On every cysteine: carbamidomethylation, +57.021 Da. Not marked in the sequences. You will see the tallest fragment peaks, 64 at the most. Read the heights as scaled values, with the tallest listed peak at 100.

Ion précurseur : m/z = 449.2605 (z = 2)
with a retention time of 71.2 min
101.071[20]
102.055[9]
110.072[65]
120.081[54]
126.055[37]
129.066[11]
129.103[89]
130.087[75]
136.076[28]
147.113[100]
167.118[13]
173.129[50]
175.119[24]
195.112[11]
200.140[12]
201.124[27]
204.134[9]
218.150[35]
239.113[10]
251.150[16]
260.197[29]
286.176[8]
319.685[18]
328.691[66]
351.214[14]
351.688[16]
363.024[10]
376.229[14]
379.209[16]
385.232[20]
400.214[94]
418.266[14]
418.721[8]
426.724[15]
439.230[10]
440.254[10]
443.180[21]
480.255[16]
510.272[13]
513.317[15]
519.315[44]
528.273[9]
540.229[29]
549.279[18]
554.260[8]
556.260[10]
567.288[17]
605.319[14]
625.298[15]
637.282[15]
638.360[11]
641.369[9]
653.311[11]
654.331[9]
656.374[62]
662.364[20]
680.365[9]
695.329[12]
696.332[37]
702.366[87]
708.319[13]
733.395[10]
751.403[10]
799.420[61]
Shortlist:
#1 GAIHTSIAK - firm, 99%
Formula: C39H68N12O12; Precursor mass error: -1.7 ppm; Matched intensity: 51%; Bonds covered: 7 of 8; Peptide ends: one end was not made by the enzyme
Assigned peaks:
147.113: y1
218.150: y2
418.266: y4
519.315: y5
656.374: y6
328.691: y6 2+
385.232: y7 2+
129.066: b2
379.209: b4
480.255: b5
567.288: b6
751.403: b8
129.103: y1-H2O
130.087: y1-NH3
200.140: y2-H2O
201.124: y2-NH3
638.360: y6-H2O
319.685: y6-H2O 2+
376.229: y7-H2O 2+
549.279: b6-H2O
662.364: b7-H2O
733.395: b8-H2O
101.071: a2
351.214: a4
440.254: p-H2O 2+
239.113: int HT
251.150: int IH
439.230: int IHTS
110.072: imm. H

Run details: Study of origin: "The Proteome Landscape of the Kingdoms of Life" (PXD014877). Sample details: organism: Gallus gallus; fraction: high-pH fraction 7. Enzyme used for proteolysis: trypsin. Which instrument and fragmentation? Q Exactive and HCD.